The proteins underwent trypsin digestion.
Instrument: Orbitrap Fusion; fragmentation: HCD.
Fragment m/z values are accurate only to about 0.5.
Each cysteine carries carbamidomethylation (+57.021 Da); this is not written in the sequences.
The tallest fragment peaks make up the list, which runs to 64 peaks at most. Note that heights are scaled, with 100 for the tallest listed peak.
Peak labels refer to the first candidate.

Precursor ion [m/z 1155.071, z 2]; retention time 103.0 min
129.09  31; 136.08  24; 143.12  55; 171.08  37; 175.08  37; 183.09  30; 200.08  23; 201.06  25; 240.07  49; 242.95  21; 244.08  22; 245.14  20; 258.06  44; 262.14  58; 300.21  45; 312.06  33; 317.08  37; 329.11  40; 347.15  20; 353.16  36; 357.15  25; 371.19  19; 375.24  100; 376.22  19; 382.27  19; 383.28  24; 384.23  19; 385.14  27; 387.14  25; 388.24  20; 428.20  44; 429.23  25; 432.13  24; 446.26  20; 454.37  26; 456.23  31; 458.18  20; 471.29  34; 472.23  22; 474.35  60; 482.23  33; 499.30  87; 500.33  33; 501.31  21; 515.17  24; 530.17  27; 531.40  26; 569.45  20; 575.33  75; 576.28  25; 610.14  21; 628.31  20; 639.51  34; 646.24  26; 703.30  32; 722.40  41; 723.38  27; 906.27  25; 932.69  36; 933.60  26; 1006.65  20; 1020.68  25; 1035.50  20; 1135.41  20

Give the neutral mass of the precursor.
2308.127 Da, found by subtracting 1.00728 from the m/z and multiplying the difference by 2.

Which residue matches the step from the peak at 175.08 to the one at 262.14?
The two peaks differ by 87.06; this matches serine (S), residue mass 87.03.

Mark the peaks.
a2 143.12
b2 171.08
y1 175.08
y2-H2O 244.08
y2 262.14
b3 300.21
y3-H2O 357.15
y3 375.24
y3 13C 376.22
b4 428.20
a5 471.29
y4 474.35
b5-NH3 482.23
b5 499.30
b5 13C 500.33
y5 575.33
y5 13C 576.28
b6-H2O 628.31
b6 646.24
b7 703.30
y6 722.40
y8 932.69
y8 13C 933.60

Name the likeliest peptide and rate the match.
AVEQAFGLDEDDSPIFTVISR
P(correct): 99%

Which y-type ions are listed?
y1, y2, y3, y4, y5, y6 and y8.

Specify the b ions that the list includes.
b2, b3, b4, b5, b6 and b7.

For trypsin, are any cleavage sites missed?
The peptide contains none.

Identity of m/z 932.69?
What appears at m/z 932.69 is y8, namely the last 8 residues (PIFTVISR), charge 1+.